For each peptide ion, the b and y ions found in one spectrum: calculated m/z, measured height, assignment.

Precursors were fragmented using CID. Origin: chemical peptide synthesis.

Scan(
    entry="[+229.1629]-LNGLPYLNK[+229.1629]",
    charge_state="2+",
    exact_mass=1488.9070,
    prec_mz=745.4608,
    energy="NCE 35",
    mzs=np.array([343.254,376.276,457.297,490.319,514.319,603.403,627.403,724.456,766.466,863.519,887.519,976.603,1000.603,1033.624,1114.646,1147.667]),
    intensities=np.array([1100,1100,900,1400,2000,700,7002,300,200,10000,300,500,900,1000,700,1899]),
    annotation=["b1","y1","b2","y2","b3","y3","b4","b5","y4","y5","b6","y6","b7","y7","b8","y8"]
)

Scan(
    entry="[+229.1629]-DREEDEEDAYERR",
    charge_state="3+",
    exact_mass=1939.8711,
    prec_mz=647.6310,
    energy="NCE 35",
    mzs=np.array([230.635,331.220,345.197,347.685,380.195,405.199,437.709,460.263,469.720,502.230,534.241,566.751,591.755,623.326,624.265,630.341,656.276,694.363,720.797,741.315,759.383,798.848,805.836,809.390,874.410,883.887,938.433,1003.453,1247.522,1610.666]),
    intensities=np.array([600,500,200,1300,100,500,800,500,500,600,2400,1400,700,900,2700,10000,300,200,300,300,200,400,1500,100,1300,2900,100,200,200,100]),
    annotation=["y3(2+)","y2","b1","y5(2+)","b4(2+)","y6(2+)","b5(2+)","y3","y7(2+)","b6(2+)","y8(2+)","b7(2+)","y9(2+)","y4","b8(2+)","b3","y10(2+)","y5","y11(2+)","b10(2+)","b4","y12(2+)","b11(2+)","y6","b5","b12(2+)","y7","b6","b8","b11"]
)

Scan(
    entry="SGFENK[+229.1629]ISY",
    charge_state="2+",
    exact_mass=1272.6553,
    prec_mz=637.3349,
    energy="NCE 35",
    mzs=np.array([182.081,269.113,292.129,382.197,421.172,446.740,491.774,503.282,535.215,546.798,565.308,593.819,739.455,853.498,892.473,982.541,1005.557,1092.589]),
    intensities=np.array([326,1957,326,1196,544,3152,978,8477,652,10000,978,326,978,1740,4021,652,3696,761]),
    annotation=["y1","y2","b3","y3","b4","b6(2+)","y6(2+)","b7(2+)","b5","b8(2+)","y7(2+)","y8(2+)","y4","y5","b6","y6","b7","b8"]
)

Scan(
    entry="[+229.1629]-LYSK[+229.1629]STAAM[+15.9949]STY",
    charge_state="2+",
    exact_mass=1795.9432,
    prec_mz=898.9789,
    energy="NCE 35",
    mzs=np.array([343.254,506.318,517.196,569.847,588.233,593.350,602.808,605.366,640.884,659.271,714.402,727.855,757.918,760.318,808.442,847.350,950.608,1037.640,1138.687,1204.608,1209.724,1280.761,1291.640,1427.797,1454.703]),
    intensities=np.array([900,1000,200,1400,100,500,100,3101,5498,400,6099,300,3000,200,10000,100,1000,700,700,500,1700,1300,600,200,1000]),
    annotation=["b1","b2","y4","b6(2+)","y5","b3","y9(2+)","b7(2+)","b8(2+)","y6","b9(2+)","y11(2+)","b10(2+)","y7","b11(2+)","y8","b4","b5","b6","y9","b7","b8","y10","b9","y11"]
)

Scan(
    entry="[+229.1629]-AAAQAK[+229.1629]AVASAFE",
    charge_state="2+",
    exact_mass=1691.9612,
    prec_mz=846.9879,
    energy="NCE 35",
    mzs=np.array([295.129,301.207,366.166,372.244,443.282,453.198,500.321,524.235,526.303,535.840,561.821,571.340,585.374,620.893,623.304,642.377,661.369,664.409,694.341,696.888,699.927,773.461,999.635,1051.599,1070.672,1122.636,1169.741,1240.778,1250.694,1321.731,1327.810,1392.768,1398.847]),
    intensities=np.array([900,1600,300,1300,1801,200,2500,300,200,4700,300,4299,8901,6201,300,1700,2500,10000,400,1700,7300,9902,2400,1000,1200,1200,1100,500,900,800,100,1100,200]),
    annotation=["y2","b1","y3","b2","b3","y4","b6(2+)","y5","y8(2+)","b7(2+)","y9(2+)","b4","b8(2+)","b9(2+)","y6","b5","y11(2+)","b10(2+)","y7","y12(2+)","b11(2+)","b12(2+)","b6","y8","b7","y9","b8","b9","y10","y11","b10","y12","b11"]
)

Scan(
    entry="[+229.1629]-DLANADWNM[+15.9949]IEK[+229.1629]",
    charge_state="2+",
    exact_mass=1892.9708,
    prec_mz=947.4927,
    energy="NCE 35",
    mzs=np.array([345.197,376.276,458.281,505.318,529.318,618.402,643.361,714.398,829.425,879.481,1015.505,1065.560,1129.548,1180.587,1251.624,1365.667,1518.710]),
    intensities=np.array([2000,2666,1333,1333,1333,1333,1333,1333,10000,1333,1333,4666,667,1333,667,667,1333]),
    annotation=["b1","y1","b2","y2","b3","y3","b4","b5","b6","y5","b7","y6","b8","y7","y8","y9","b11"]
)

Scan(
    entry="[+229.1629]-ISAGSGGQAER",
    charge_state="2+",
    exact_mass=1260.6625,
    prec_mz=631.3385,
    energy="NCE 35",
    mzs=np.array([304.162,343.254,375.199,416.699,430.286,460.215,501.323,503.257,558.345,560.279,617.300,645.377,702.398,704.332,759.420,761.354,832.391,887.478,919.423,958.516,1087.558]),
    intensities=np.array([200,3301,400,100,2100,100,1700,200,1500,700,1300,1000,900,700,800,2400,2300,2100,10000,1700,3999]),
    annotation=["y2","b1","y3","y9(2+)","b2","y10(2+)","b3","y4","b4","y5","y6","b5","b6","y7","b7","y8","y9","b8","y10","b9","b10"]
)

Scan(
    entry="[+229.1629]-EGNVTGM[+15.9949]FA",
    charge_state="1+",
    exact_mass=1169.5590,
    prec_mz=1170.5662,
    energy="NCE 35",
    mzs=np.array([359.213,416.234,530.277,542.228,629.346,641.296,730.393,787.415,812.361,934.450,1081.519]),
    intensities=np.array([700,600,4199,200,7798,200,8101,5098,600,7900,10000]),
    annotation=["b1","b2","b3","y5","b4","y6","b5","b6","y8","b7","b8"]
)

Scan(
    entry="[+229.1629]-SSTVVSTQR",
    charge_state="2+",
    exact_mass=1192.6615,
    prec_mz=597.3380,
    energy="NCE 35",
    mzs=np.array([175.119,303.178,317.202,345.201,395.725,404.225,439.241,491.257,505.282,590.326,604.350,689.394,703.419,790.442,877.474,891.498,1019.557]),
    intensities=np.array([1300,600,1899,200,400,1801,800,2000,3000,1700,6401,1600,10000,5898,3401,1600,2600]),
    annotation=["y1","y2","b1","y6(2+)","y7(2+)","y3","y8(2+)","y4","b3","y5","b4","y6","b5","y7","y8","b7","b8"]
)

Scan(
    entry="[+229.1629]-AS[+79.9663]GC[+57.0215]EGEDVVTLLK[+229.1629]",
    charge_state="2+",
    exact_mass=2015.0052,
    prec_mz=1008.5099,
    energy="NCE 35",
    mzs=np.array([301.207,376.276,468.206,489.360,508.831,525.227,573.353,602.444,666.385,685.258,703.492,746.400,802.560,814.300,858.410,871.322,901.628,1000.364,1016.655,1115.391,1145.698,1202.719,1214.460,1313.528,1331.762,1414.576,1491.793,1527.660,1548.814,1640.744]),
    intensities=np.array([625,5934,312,2500,312,312,625,2187,937,1250,2813,937,3436,2500,1875,2187,10000,937,1562,2187,937,2187,1875,1250,1250,625,625,625,2187,1562]),
    annotation=["b1","y1","b2","y2","y7(2+)","b3","y8(2+)","y3","y10(2+)","b4","y4","y11(2+)","y5","b5","y13(2+)","b6","y6","b7","y7","b8","y8","y9","b9","b10","y10","b11","y11","b12","y12","b13"]
)